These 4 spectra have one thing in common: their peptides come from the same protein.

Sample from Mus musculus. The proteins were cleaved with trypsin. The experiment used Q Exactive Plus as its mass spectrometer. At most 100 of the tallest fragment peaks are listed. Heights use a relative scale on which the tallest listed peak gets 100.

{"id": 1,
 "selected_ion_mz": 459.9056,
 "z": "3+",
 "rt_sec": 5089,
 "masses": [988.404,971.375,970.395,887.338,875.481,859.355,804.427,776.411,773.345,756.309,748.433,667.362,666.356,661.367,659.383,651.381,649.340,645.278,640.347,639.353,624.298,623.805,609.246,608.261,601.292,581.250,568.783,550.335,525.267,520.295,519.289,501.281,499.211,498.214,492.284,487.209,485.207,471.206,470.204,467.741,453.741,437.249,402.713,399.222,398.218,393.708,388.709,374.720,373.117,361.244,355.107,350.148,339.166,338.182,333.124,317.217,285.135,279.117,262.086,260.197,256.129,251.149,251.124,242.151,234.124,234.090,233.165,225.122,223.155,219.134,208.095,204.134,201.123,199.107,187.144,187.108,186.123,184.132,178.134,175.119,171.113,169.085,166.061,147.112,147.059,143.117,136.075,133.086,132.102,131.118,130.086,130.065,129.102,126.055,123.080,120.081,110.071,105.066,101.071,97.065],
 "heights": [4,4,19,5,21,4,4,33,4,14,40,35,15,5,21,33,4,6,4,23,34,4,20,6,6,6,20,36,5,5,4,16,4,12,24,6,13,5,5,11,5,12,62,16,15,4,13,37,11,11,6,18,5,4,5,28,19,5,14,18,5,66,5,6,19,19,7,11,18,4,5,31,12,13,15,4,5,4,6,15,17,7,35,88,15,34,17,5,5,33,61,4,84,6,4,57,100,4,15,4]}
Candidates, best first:
1) IQSC[+71.0371]VHFMTLK (confidence 90%)
Assignments: 147.112 is y1; 260.197 is y2; 361.244 is y3; 492.284 is y4; 639.353 is y5; 776.411 is y6; 388.709 is y6^2; 875.481 is y7; 525.267 is y8^2; 568.783 is y9^2; 242.151 is b2; 129.102 is y1-H2O; 130.086 is y1-NH3; 623.805 is y10-H2O^2; 624.298 is y10-NH3^2; 225.122 is b2-NH3; 498.214 is int(SC[+71.0371]VH); 101.071 is immonium Q; 110.071 is immonium H; 120.081 is immonium F

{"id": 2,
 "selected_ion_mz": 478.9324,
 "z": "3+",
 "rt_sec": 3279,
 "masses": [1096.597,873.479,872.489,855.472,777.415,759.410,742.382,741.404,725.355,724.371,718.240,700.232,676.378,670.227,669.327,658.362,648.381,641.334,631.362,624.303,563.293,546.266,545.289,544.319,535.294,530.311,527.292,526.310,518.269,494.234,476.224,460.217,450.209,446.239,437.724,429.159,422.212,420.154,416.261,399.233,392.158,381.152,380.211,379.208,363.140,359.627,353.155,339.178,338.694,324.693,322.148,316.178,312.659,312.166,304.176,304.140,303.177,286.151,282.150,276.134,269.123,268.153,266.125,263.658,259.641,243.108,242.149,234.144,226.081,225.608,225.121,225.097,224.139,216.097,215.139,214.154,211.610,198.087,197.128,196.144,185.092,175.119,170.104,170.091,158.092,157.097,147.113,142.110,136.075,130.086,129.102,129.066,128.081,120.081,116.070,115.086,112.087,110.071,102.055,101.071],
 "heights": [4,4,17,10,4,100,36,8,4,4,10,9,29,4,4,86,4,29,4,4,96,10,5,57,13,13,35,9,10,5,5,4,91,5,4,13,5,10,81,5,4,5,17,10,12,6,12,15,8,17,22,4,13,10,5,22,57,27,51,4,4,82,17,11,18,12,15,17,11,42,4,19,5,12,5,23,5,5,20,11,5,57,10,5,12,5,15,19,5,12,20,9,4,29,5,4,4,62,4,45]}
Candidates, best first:
1) PSHQLLTNQLQR (confidence 99%)
Assignments: 175.119 is y1; 303.177 is y2; 416.261 is y3; 544.319 is y4; 658.362 is y5; 759.410 is y6; 380.211 is y6^2; 872.489 is y7; 185.092 is b2; 322.148 is b3; 450.209 is b4; 225.608 is b4^2; 563.293 is b5; 282.150 is b5^2; 676.378 is b6; 338.694 is b6^2; 446.239 is b8^2; 158.092 is y1-NH3; 286.151 is y2-NH3; 399.233 is y3-NH3; 526.310 is y4-H2O; 527.292 is y4-NH3; 641.334 is y5-NH3; 741.404 is y6-H2O; 742.382 is y6-NH3; 855.472 is y7-NH3; 304.140 is b3-H2O; 546.266 is b5-NH3; 437.724 is b8-NH3^2; 157.097 is a2; 422.212 is a4; 535.294 is a5; 648.381 is a6; 197.128 is int(LT-H2O); 198.087 is int(TN-H2O); 214.154 is int(QL-CO); 215.139 is int(LT); 216.097 is int(TN); 225.097 is int(SH); 242.149 is int(QL); 243.108 is int(NQ); 266.125 is int(HQ); 353.155 is int(SHQ); 379.208 is int(HQL); 101.071 is immonium Q; 110.071 is immonium H; 112.087 is immonium R-NH3

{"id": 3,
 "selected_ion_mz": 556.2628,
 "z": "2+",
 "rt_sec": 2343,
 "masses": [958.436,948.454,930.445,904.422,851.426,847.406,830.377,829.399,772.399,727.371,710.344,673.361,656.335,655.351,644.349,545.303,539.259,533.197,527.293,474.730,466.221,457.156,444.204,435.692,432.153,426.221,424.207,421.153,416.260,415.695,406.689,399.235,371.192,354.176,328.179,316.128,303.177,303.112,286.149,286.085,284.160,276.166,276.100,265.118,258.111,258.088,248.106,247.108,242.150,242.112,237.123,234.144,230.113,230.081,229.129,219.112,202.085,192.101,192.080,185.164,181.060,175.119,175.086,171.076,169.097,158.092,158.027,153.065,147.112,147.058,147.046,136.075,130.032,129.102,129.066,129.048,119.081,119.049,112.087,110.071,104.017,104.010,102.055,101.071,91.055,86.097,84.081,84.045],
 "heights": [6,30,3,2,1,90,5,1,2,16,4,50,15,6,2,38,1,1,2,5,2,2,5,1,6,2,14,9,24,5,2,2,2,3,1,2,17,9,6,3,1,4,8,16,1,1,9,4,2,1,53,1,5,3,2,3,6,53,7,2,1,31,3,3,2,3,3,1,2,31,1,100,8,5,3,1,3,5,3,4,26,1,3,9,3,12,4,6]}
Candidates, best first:
1) YTC[+71.0371]QELQR (confidence 90%)
Assignments: 175.119 is y1; 303.177 is y2; 416.260 is y3; 545.303 is y4; 673.361 is y5; 847.406 is y6; 424.207 is y6^2; 948.454 is y7; 474.730 is y7^2; 265.118 is b2; 158.092 is y1-NH3; 286.149 is y2-NH3; 399.235 is y3-NH3; 527.293 is y4-H2O; 655.351 is y5-H2O; 656.335 is y5-NH3; 328.179 is y5-H2O^2; 829.399 is y6-H2O; 830.377 is y6-NH3; 415.695 is y6-NH3^2; 930.445 is y7-H2O; 466.221 is y7-NH3^2; 247.108 is b2-H2O; 421.153 is b3-H2O; 237.123 is a2; 242.150 is int(LQ); 248.106 is int(TC[+71.0371]-CO); 258.088 is int(TC[+71.0371]-H2O); 276.100 is int(TC[+71.0371]); 303.112 is int(C[+71.0371]Q); 371.192 is int(QEL); 432.153 is int(C[+71.0371]QE); 533.197 is int(TC[+71.0371]QE); 84.045 is immonium E-H2O; 86.097 is immonium L/I; 101.071 is immonium Q; 102.055 is immonium E; 112.087 is immonium R-NH3; 136.075 is immonium Y

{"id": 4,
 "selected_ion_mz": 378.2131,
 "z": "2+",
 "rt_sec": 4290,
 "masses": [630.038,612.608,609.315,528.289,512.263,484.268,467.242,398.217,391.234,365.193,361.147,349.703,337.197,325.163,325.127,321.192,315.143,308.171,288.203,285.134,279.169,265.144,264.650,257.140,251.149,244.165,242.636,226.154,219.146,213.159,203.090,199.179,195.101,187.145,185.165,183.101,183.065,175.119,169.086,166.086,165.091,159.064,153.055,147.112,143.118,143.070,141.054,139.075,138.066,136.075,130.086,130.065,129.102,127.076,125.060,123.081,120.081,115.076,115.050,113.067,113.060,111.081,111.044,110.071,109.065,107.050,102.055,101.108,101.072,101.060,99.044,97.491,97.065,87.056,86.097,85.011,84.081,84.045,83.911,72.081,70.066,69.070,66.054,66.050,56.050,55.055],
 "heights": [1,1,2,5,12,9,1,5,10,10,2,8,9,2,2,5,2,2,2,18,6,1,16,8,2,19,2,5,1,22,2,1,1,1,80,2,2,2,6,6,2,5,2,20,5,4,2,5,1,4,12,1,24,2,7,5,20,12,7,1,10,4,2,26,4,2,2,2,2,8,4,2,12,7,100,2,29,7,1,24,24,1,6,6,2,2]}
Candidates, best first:
1) GGLHFPK (confidence 99%)
Assignments: 147.112 is y1; 244.165 is y2; 391.234 is y3; 528.289 is y4; 264.650 is y4^2; 321.192 is y5^2; 349.703 is y6^2; 115.050 is b2; 365.193 is b4; 183.101 is b4^2; 512.263 is b5; 609.315 is b6; 129.102 is y1-H2O; 130.086 is y1-NH3; 226.154 is y2-H2O; 87.056 is a2; 337.197 is a4; 484.268 is a5; 251.149 is int(LH); 257.140 is int(HF-CO); 285.134 is int(HF); 308.171 is int(GLH); 398.217 is int(LHF); 70.066 is immonium P; 84.081 is immonium K-NH3; 86.097 is immonium L/I; 101.108 is immonium K; 110.071 is immonium H; 120.081 is immonium F

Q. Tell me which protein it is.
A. THO complex subunit 5 homolog (Thoc5, Q8BKT7).

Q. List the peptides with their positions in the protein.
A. YTCQELQR (57-64), IQSCVHFMTLK (89-99), GGLHFPK (448-454), PSHQLLTNQLQR (617-628).

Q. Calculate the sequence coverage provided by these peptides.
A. Covered: 38 of 683 residues = 6%.